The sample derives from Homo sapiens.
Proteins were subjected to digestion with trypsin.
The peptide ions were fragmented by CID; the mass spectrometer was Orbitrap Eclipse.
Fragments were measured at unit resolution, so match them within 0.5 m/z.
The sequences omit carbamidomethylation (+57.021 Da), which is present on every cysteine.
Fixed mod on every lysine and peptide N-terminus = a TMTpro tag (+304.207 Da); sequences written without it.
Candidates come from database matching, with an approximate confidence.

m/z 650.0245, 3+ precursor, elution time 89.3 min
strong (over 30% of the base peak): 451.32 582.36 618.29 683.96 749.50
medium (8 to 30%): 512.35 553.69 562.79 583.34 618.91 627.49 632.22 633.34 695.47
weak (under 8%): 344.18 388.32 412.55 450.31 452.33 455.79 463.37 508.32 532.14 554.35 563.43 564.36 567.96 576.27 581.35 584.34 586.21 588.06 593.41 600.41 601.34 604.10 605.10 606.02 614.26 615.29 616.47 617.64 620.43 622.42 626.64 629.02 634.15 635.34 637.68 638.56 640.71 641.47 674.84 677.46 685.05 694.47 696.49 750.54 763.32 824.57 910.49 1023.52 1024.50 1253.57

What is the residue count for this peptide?
The peptide has 11 residues.

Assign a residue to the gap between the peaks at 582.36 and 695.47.
The residue matching the gap of 113.11 is leucine or isoleucine (L/I), residue mass 113.08.

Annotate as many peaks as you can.
451.32 y1 +K; 582.36 y2 +M; 695.47 y3 +L; 824.57 y4 +E; 593.41 y7++ +FLT; 763.32 b4; 910.49 b5 +F; 1023.52 b6 +L; 512.35 b6++; 562.79 b7++ +T; 627.49 b8++ +E; 683.96 b9++ +L; 749.50 b10++ +M; 564.36 y2-H2O; 553.69 b7-H2O++; 618.29 b8-H2O++; 674.84 b9-H2O++; 452.33 y1 isotope; 583.34 y2 isotope; 696.49 y3 isotope; 1024.50 b6 isotope

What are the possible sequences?
EDDVFLTELMK (confidence 99%)

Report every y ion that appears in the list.
y1, y2, y3, y4 and y7.

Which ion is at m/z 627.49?
The ion at m/z 627.49 is b8++, corresponding to the first 8 residues (EDDVFLTE), charge 2+.

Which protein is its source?
Rabankyrin-5 (ANKFY1, Q9P2R3), residues 130 to 140.

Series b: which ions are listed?
b4, b5, b6, b7, b8, b9 and b10.